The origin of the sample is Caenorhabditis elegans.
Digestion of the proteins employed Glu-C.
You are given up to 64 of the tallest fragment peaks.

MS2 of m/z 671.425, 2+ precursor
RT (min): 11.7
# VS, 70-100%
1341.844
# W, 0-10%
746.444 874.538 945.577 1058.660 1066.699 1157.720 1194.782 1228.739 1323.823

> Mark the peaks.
{"746.444": "y6", "874.538": "y7", "945.577": "y8", "1058.660": "y9", "1157.720": "y10", "1066.699": "b10", "1194.782": "b11", "1341.844": "precursor"}

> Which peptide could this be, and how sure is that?
* LAVLAKQKTLKE (confident)

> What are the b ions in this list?
b10 and b11.

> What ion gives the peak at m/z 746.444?
The ion observed at m/z 746.444 is y6. It represents the last 6 residues (QKTLKE), charge 1+.

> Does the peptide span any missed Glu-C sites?
No site was missed.